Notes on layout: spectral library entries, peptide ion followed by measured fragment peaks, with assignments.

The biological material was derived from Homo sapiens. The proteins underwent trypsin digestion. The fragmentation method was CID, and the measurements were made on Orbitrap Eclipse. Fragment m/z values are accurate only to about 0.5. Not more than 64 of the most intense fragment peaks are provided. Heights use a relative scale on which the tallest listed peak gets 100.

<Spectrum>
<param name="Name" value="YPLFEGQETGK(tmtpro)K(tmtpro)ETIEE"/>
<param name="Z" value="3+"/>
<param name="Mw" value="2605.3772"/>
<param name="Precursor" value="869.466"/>
<mass>487.4 521.2 622.4 650.4 651.5 663.3 669.6 706.4 723.5 728.3 734.1 740.1 743.2 766.3 768.5 771.8 777.8 778.7 783.2 809.4 813.1 814.8 815.5 820.7 821.9 822.6 827.0 835.5 836.4 841.0 845.3 886.9 905.9 942.7 951.0 964.4 970.3 979.4 980.3 993.9 994.6 1034.8 1035.5 1043.9 1044.7 1052.6 1053.6 1059.1 1073.3 1078.9 1100.5 1108.9 1109.6 1117.0 1117.7 1152.2 1166.2 1174.1 1189.7 1217.9 1223.9 1224.8 1225.9 1226.8</mass>
<h>6 5 6 11 7 5 5 13 8 6 12 16 5 6 5 47 36 5 7 9 6 6 39 38 18 20 5 6 5 14 33 6 15 9 10 6 16 100 12 8 11 10 7 67 9 10 9 15 5 6 5 11 6 13 62 9 10 45 6 5 14 15 23 26</h>
<label>"" "b4" "" "b5" "" "" "" "b13^3" "" "" "" "" "" "" "" "y8^2" "b11^2 or b15^3" "" "" "" "" "" "y16^3" "b16^3" "" "" "" "b7" "" "" "" "" "" "" "y11^2" "b8" "" "y12^2" "" "" "" "" "" "y13^2" "" "y6" "" "b13^2" "" "" "" "" "" "y14^2" "" "" "" "y15^2" "" "" "" "" "" ""</label>
</Spectrum>
Estimated probability: 99%

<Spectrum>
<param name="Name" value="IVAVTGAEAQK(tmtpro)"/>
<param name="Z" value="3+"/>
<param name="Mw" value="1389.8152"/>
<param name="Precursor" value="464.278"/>
<mass>185.2 213.1 281.4 284.2 290.2 312.2 317.1 325.7 329.2 348.0 359.1 363.7 371.1 372.5 376.3 383.3 388.3 390.3 393.2 406.8 427.0 427.9 430.3 434.2 437.3 438.0 439.4 446.2 447.2 451.4 452.3 453.9 455.4 471.4 484.3 495.9 504.8 509.7 514.9 515.7 519.3 529.4 541.4 545.5 554.4 556.7 562.5 565.4 579.4 580.8 581.4 589.9 600.4 608.8 612.5 615.0 615.9 618.2 631.0 650.4 728.2 741.4 767.5 812.5</mass>
<h>10 21 15 5 19 8 13 14 5 6 4 6 7 6 12 20 5 18 6 48 6 5 9 8 8 5 14 25 22 96 6 5 15 6 6 9 21 6 18 15 5 7 6 6 6 6 8 7 41 25 18 100 8 6 11 7 10 9 5 8 6 47 6 19</h>
<label>"a2" "b2" "" "b3" "y2^2" "" "" "y3^2" "" "" "" "" "" "" "" "b4" "" "y4^2" "" "b9^2" "" "" "" "" "" "" "" "" "" "y1" "y1 13C" "" "" "" "b5" "y7-H2O^2" "y7^2" "" "" "" "" "" "b6" "" "y8^2" "" "" "" "y2" "" "" "y9^2" "" "" "b7" "" "" "" "" "y3" "" "b8" "" "b9"</label>
</Spectrum>
Estimated probability: 99%

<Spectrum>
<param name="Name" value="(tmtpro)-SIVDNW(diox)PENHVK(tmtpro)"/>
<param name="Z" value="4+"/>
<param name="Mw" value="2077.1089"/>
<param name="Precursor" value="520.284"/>
<mass>215.2 230.1 302.7 305.2 322.1 343.3 388.3 400.4 401.3 404.2 407.4 408.2 416.7 417.4 419.3 420.2 421.3 435.3 447.1 448.1 450.4 451.4 454.0 456.2 464.3 465.8 471.0 472.4 476.3 477.3 478.1 486.5 487.2 491.2 492.3 496.2 497.3 498.5 499.9 502.3 503.4 504.5 505.4 506.3 508.4 509.1 511.4 514.3 550.3 577.3 604.4 605.4 614.3 615.2 623.5 631.5 671.9 680.6 719.5 720.3 729.5 738.1 833.6 850.5</mass>
<h>4 5 12 4 4 14 7 16 13 8 4 4 9 4 43 8 16 5 5 5 3 23 9 3 8 6 6 5 57 7 4 9 5 6 100 3 4 4 7 27 16 18 55 9 6 4 19 30 8 6 31 7 3 4 11 19 3 26 8 5 24 63 4 3</h>
<label>"" "" "" "" "" "y6^3" "" "" "" "" "" "" "" "" "" "" "" "" "" "" "" "y1" "y8^3" "" "" "" "" "" "" "" "" "" "" "" "y9^3" "" "" "" "" "" "" "" "b2" "b2 13C" "" "" "" "y6^2" "y2" "" "b3" "b3 13C" "" "" "y7^2" "" "" "y8^2" "b4" "" "" "y9^2" "b5" ""</label>
</Spectrum>
Estimated probability: 90%

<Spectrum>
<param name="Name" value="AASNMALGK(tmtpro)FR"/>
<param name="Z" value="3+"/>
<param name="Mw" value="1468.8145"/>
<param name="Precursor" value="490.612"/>
<mass>143.1 175.2 209.5 212.1 230.1 315.0 322.2 326.2 375.5 376.4 377.9 397.9 399.2 403.1 404.1 406.3 425.6 431.3 433.5 437.3 440.1 443.3 444.2 447.6 449.1 451.3 455.0 456.9 458.1 461.0 462.8 467.1 469.2 470.3 475.3 476.3 478.9 481.8 484.6 498.4 499.4 510.3 529.3 532.4 549.4 563.8 569.6 574.9 600.2 620.9 642.3 647.7 648.5 649.1 650.4 655.2 655.9 656.8 657.7 659.0 664.4 691.0 699.9 867.4</mass>
<h>2 2 2 2 3 2 4 2 3 3 2 2 3 2 2 27 3 6 4 46 4 11 2 2 5 5 3 7 8 3 25 5 2 12 9 5 24 5 2 24 2 2 5 2 2 17 2 3 3 26 3 2 3 2 2 5 9 5 4 5 100 2 5 2</h>
<label>"" "" "" "" "b3" "" "y2" "" "" "" "" "" "" "" "" "y4^2" "" "" "" "y9-H2O^3" "" "y9^3" "" "" "" "" "" "" "" "" "y5^2" "" "" "" "b5" "" "" "" "" "y6^2" "" "" "" "" "" "y7^2" "" "b9^2" "" "y8^2" "" "" "b10^2" "" "" "" "" "" "" "" "y9^2" "" "y10^2" ""</label>
</Spectrum>
Estimated probability: 99%